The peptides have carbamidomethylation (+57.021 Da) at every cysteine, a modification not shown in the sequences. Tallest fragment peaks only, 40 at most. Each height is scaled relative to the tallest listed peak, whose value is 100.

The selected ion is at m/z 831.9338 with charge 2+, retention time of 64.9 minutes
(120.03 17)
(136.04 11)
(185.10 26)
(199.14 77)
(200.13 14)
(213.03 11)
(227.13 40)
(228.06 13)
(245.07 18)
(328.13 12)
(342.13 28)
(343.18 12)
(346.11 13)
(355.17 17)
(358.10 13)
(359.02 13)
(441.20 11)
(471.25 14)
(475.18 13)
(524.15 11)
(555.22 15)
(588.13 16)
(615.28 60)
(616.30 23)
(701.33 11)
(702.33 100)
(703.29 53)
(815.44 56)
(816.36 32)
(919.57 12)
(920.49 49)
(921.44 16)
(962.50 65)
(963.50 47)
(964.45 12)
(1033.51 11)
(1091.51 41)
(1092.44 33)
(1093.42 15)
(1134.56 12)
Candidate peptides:
1) LLDETEFLSPYGIR[Label:13C(6)15N(4)] (very strong)
Molecular formula: C70[13C]6H117N13[15N]4O24 | Calculated monoisotopic mass: 1661.8540 Da | Bond coverage: 10 of 13 | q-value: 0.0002 | Residues whose order the peaks leave open: P10-Y11, G12-I13
Peak labels:
y6: 702.33
a2: 199.14
y8: 962.50
y5: 615.28
y7: 815.44
y6 isotope: 703.29
y8 isotope: 963.50
y9: 1091.51
b2: 227.13
y9 isotope: 1092.44
y7 isotope: 816.36
b3: 342.13
y1: 185.10
y5 isotope: 616.30
F immonium: 120.03
y3: 355.17
b5-NH3: 555.22
b4: 471.25
Y immonium: 136.04
b6: 701.33

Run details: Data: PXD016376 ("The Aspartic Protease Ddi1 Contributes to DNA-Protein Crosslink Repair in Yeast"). Sample origin: Saccharomyces cerevisiae. The sample: material: chromatin fraction. The protease here was trypsin. These are HCD spectra acquired on Orbitrap Fusion. Expect fragment mass errors of up to 0.5 m/z.